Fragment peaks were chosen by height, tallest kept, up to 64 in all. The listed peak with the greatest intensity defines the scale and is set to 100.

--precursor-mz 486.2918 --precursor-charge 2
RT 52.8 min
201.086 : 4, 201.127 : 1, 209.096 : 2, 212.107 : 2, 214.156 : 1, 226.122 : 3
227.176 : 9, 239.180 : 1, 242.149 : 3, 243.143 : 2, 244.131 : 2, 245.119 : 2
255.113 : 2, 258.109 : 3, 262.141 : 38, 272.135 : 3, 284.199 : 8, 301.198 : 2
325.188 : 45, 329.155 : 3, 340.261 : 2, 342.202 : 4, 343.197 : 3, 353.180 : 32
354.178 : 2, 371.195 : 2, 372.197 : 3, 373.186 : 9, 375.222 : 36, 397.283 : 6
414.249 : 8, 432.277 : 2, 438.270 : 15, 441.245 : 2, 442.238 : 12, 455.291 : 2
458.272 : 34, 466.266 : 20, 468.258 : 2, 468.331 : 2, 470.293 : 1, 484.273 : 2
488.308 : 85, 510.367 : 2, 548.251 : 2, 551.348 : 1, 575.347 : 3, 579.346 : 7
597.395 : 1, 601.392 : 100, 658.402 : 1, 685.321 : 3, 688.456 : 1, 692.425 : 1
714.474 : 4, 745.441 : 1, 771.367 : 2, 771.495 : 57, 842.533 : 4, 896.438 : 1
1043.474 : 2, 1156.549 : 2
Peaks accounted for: 201.09 (b2) | 227.18 (int LI) | 242.15 (int AGL) | 258.11 (b3) | 301.20 (y5(2+)) | 340.26 (int LIL) | 342.20 (int LVE) | 343.20 (a4) | 353.18 (b4-H2O) | 371.20 (b4) | 375.22 (y3) | 466.27 (b5-H2O) | 470.29 (y4-H2O) | 484.27 (b5) | 488.31 (y4) | 579.35 (b6-H2O) | 601.39 (y5) | 714.47 (y6) | 771.50 (y7) | 842.53 (y8)
Top hit: EAGLILVEK
Confidence in the match: tentative
Runners-up: EGALILVEK (doubtful)
Two adjacent residues could be the other way round.

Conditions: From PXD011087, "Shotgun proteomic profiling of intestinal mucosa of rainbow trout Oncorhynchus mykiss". organism=Oncorhynchus mykiss. Experimental condition: material: posterior intestinal mucosa; treatment: Yersinia ruckeri biotype 2 (A7959-11) bath exposure; time: 3 days post exposure; extract: FASP tryptic digest. Peptides were generated by digestion with trypsin. For these measurements the instrument was TripleTOF 5600.